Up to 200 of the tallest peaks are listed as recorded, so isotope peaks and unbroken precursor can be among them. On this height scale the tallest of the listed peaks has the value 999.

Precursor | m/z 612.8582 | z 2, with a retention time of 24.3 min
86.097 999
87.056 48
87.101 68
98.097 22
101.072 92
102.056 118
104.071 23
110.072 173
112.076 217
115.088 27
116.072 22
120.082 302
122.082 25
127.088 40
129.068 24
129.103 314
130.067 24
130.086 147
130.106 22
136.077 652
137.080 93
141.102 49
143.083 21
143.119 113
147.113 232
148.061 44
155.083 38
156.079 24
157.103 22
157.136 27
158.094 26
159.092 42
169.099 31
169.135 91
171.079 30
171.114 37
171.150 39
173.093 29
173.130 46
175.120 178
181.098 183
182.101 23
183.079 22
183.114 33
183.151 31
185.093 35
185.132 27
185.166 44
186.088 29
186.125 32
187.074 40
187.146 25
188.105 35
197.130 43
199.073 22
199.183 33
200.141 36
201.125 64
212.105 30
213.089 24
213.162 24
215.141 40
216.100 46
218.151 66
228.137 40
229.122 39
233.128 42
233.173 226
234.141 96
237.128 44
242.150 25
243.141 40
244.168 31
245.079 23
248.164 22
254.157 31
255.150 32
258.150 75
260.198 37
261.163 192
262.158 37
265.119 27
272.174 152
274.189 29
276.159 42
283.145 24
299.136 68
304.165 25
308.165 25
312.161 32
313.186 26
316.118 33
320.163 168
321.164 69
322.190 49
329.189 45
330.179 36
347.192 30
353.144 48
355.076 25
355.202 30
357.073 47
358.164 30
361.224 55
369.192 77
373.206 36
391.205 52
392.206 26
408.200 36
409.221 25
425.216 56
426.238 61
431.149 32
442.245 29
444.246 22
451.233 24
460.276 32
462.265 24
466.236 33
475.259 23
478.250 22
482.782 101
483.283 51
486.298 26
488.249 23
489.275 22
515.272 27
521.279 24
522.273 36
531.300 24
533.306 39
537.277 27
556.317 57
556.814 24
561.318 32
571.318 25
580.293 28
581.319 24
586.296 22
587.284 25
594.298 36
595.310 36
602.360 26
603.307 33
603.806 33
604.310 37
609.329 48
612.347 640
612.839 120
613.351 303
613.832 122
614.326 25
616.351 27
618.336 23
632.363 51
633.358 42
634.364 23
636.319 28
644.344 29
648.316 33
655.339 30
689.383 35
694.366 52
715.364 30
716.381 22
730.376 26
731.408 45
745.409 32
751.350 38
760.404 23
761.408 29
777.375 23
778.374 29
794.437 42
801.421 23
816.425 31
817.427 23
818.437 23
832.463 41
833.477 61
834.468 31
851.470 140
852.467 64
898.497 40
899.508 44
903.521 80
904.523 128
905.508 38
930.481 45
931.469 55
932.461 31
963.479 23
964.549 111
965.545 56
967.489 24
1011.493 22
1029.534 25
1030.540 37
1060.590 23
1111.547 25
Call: LFIGGKFVESK
Chance of being right: 99%
Other possibilities: none found
Molecular formula: C59H93N13O15
Theoretical neutral mass: 1223.6914 Da
Mass error: +8.5 ppm
Intensity explained: 27%
Bonds covered: 8 of 10
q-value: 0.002
Protein: Methylmalonate-semialdehyde/malonate-semialdehyde dehydrogenase [acylating], mitochondrial (ALDH6A1, Q02252)
Species: Homo sapiens
Order not shown by the fragments: G5-K6, V8-E9
Ion assignments:
147.113	y1
234.141	y2
462.265	y4
609.329	y5
794.437	y7
851.470	y8
426.238	y8++
964.549	y9
482.782	y9++
556.317	y10++
261.163	b2
129.103	y1-H2O
130.086	y1-NH3
444.246	y4-H2O
1060.590	b10-H2O
531.300	b10-NH3++
228.137	int(IGG)
86.097	L/I immonium
102.056	E immonium
120.082	F immonium
87.101	L/I immonium isotope
130.106	y1-H2O isotope
483.283	y9++ isotope
556.814	y10++ isotope
852.467	y8 isotope
965.545	y9 isotope

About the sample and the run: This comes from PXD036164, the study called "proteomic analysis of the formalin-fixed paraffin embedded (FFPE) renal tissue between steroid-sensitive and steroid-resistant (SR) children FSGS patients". This sample is of Homo sapiens origin. Recorded for this sample: material: kidney biopsy, formalin-fixed paraffin-embedded; clinical group: focal segmental glomerulosclerosis (children). Protease used: trypsin. Peptides were fragmented with HCD and the spectra were recorded on Q Exactive HF.